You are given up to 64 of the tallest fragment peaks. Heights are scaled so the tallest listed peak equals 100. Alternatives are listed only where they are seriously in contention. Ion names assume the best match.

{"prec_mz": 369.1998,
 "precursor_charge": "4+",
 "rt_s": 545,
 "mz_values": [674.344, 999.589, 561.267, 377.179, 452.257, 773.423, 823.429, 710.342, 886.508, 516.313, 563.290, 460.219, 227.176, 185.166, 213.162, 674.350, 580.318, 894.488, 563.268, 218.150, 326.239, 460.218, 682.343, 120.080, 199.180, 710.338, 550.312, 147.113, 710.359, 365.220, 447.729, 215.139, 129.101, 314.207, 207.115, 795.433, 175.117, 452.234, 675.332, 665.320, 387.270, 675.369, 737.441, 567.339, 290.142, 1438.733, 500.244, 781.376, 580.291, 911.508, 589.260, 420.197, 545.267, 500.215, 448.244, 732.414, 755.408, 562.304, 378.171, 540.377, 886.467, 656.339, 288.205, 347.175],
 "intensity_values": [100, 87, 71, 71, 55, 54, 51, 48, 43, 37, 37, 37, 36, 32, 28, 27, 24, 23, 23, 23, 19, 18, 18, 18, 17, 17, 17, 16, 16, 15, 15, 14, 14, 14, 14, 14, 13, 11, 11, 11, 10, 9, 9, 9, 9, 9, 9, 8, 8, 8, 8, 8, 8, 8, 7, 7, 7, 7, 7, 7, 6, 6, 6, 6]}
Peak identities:
  147.113 y1
  218.150 y2
  365.220 y3
  452.257 y4
  580.318 y5
  550.312 b5
  710.342 b6
  823.429 b7
  562.304 y5-H2O
  563.290 y5-NH3
  420.197 b4-NH3
  795.433 a7
  120.080 imm F
Candidates, best first:
  KGHNLC[Carbamidomethyl]LAQSFAK 99%
PTMs: carbamidomethylation on C6
Calculated mass: 1472.7558 Da
Precursor mass error: +9.7 ppm
Intensity explained: 24%
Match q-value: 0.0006
Observed mass: 1472.770 Da
Order taken from the database: K1-L5

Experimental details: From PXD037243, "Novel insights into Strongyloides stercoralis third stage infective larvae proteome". Sample from Strongyloides stercoralis. The study characterises the proteome of Strongyloides stercoralis infective third-stage larvae (iL3) cultured from the stool of an infected person. Identified proteins were annotated by GO and InterPro terms and screened for low homology and predicted B-cell epitopes to propose serodiagnostic candidates. There is no comparison between conditions. Proteins were subjected to digestion with trypsin. Acquired on TripleTOF 5600.